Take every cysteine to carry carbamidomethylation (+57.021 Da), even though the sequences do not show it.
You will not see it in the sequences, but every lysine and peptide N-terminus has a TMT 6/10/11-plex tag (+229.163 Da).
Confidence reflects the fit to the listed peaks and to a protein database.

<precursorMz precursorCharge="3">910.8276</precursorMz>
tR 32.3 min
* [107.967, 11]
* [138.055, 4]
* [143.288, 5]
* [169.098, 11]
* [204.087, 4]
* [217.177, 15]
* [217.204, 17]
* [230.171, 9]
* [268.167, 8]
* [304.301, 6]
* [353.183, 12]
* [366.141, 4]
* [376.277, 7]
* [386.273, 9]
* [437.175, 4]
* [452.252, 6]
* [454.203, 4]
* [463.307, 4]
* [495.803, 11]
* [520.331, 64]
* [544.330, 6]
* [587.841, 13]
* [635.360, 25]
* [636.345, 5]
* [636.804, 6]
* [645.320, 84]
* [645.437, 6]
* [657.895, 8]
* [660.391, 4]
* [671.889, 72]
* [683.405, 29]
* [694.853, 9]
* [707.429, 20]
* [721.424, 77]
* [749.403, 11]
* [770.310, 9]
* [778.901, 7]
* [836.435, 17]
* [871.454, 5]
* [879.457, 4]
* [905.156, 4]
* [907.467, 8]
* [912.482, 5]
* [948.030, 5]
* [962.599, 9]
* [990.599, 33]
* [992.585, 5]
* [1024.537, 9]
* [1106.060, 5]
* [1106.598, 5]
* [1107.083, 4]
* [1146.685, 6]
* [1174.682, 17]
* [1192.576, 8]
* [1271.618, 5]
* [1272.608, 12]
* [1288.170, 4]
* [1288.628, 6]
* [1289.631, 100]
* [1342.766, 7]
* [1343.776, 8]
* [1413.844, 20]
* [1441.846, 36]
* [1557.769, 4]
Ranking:
1. RPAEPPLPSPAVPGGGNASNN(+0.98)GSK 99%
Modified residues: deamidation on N21; Chemical formula: C112[13C]8H194N32[15N]2O38; Matched intensity: 82%
Peak annotations:
PA internal 169.10
intact tag 230.17
PAV internal 268.17
PSPA internal 353.18
y1 376.28
b1 386.27
PSPAV internal 452.25
PGGGNA internal 454.20
y2 463.31
b7²⁺ 495.80
y3 520.33
b8²⁺ 544.33
b9²⁺ 587.84
y4 635.36
y12-NH3²⁺ 636.80
y12²⁺ 645.32
b11²⁺ 671.89
b4 683.41
y13²⁺ 694.85
b12²⁺ 721.42
y5 749.40
y15²⁺ 778.90
y6 836.44
precursor-NH3³⁺ 905.16
y7 907.47
b18²⁺ 948.03
a7 962.60
b7 990.60
y20²⁺ 1024.54
a9 1146.69
b9 1174.68
y11 1192.58
y12-H2O 1271.62
y12-NH3 1272.61
y12 1289.63
b11 1342.77
b11+i 1343.78
a12 1413.84
b12 1441.85

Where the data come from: Sample: Rattus norvegicus. Sample details: material: adenohypophysis; multiplexed conditions: negative control and GnRH (gonadorelin) treated. The proteins underwent trypsin digestion. Fragmentation was carried out by HCD, with Q Exactive HF as the instrument.